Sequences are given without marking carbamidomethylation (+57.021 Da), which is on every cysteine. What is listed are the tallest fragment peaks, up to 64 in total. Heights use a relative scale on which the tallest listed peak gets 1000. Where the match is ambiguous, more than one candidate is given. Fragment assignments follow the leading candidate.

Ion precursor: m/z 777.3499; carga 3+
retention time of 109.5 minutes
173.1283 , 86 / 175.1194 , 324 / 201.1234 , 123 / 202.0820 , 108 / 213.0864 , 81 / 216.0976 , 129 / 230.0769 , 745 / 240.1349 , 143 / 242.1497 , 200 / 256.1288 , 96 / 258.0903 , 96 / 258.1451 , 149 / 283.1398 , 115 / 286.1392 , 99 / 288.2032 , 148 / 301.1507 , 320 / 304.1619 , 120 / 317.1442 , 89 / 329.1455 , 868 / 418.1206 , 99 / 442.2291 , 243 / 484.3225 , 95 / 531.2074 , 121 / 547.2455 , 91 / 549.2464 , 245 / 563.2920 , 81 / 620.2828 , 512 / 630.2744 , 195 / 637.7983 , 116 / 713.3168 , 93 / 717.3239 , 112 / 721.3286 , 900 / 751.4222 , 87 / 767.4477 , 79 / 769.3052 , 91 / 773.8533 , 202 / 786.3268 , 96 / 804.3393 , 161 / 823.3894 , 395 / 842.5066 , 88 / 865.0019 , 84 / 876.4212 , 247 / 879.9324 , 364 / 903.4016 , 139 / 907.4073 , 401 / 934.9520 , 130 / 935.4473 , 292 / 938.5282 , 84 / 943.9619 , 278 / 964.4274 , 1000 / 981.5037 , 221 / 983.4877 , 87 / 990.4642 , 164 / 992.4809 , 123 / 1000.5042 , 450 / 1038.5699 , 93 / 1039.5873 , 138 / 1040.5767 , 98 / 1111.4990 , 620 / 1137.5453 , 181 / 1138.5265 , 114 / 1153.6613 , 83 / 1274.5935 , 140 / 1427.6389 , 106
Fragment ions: 175.1194 [y1+], 256.1288 [b3-H2O+], 304.1619 [y2+], 317.1442 [int. TSQ], 418.1206 [int. PCC], 531.2074 [int. PCCI], 547.2455 [y9-H2O++], 549.2464 [y4+], 620.2828 [y5+], 630.2744 [int. PCCIV], 721.3286 [y6+], 786.3268 [b7-H2O+], 804.3393 [b7+], 903.4016 [b8+], 907.4073 [y7+], 964.4274 [y8+], 1111.4990 [y9+], 1427.6389 [y12+]
Proposed peptides:
* VSSPCCIVTSQFGWTANMER | 99%
Modifications: only the fixed ones; Calculated monoisotopic mass: 2329.0290 Da; Mass error: -0.5 ppm; Share of listed intensity explained: 39%; Backbone bonds with an ion: 10 of 19; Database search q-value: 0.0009; Protein: Histidine kinase/HSP90-like ATPase domain-containing protein (NEMVEDRAFT_v1g178640, A7RJ66); Location: 587-606; Protein's organism: Nematostella vectensis; Observed mass: 2329.028 Da

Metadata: The sample originates from Nematostella vectensis. Digestion enzyme: trypsin. MS/MS on Q Exactive, fragmentation by HCD.